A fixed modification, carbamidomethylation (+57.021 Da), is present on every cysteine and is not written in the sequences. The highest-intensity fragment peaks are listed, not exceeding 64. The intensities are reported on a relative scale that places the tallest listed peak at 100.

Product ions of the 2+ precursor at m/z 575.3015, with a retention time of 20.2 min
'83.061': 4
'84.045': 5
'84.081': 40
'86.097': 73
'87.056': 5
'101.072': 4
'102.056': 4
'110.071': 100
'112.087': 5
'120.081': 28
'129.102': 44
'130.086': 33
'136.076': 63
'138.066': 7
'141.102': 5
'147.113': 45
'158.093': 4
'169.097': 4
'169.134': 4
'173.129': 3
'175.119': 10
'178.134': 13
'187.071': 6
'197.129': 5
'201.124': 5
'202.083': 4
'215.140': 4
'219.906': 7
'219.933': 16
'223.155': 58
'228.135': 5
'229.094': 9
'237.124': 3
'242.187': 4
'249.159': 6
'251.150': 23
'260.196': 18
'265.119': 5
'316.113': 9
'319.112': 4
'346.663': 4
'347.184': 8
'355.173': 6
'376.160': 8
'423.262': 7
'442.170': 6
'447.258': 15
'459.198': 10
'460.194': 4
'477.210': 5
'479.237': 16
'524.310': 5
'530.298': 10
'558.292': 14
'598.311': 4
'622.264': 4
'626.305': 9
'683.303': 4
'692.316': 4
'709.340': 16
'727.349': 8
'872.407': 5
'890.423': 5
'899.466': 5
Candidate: HINNFTYIK
Confidence in the match: probable
Mods: none
Formula: C54H80N14O14
Precursor mass error: -8.2 ppm
Cleavages seen: 6 of 8
Protein match: Thioredoxin-like protein, putative (PF3D7_1419200, Q8ILQ8)
Measured neutral mass: 1148.588 Da
Stretches of unproven order: H1-I2
Labelled peaks:
| m/z | ion |
|---|---|
| 84.081 | imm K-NH3 |
| 86.097 | imm L/I |
| 87.056 | imm N |
| 110.071 | imm H |
| 120.081 | imm F |
| 129.102 | y1-H2O |
| 130.086 | y1-NH3 |
| 136.076 | imm Y |
| 147.113 | y1 |
| 223.155 | a2 |
| 228.135 | int(IN) |
| 229.094 | int(NN) |
| 237.124 | int(TY-CO) |
| 242.187 | y2-H2O |
| 251.150 | b2 |
| 260.196 | y2 |
| 265.119 | int(TY) |
| 347.184 | b3-H2O |
| 355.173 | b6-H2O²⁺ |
| 376.160 | int(NNF) |
| 423.262 | y3 |
| 477.210 | int(NNFT) |
| 479.237 | b4 |
| 524.310 | y4 |
| 598.311 | a5 |
| 626.305 | b5 |
| 709.340 | b6-H2O |
| 727.349 | b6 |
| 872.407 | b7-H2O |
| 890.423 | b7 |
| 899.466 | y7 |

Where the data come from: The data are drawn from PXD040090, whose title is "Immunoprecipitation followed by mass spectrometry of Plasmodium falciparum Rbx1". The origin of the sample is Plasmodium falciparum 3D7. Experimental condition: genotype: episomal PfRbx1-myc expression; treatment: Myc-Trap immunoprecipitation; extract: anti-Myc immunoprecipitate eluate. Protease for the digest: trypsin. MS instrument: Q Exactive HF | fragmentation: HCD.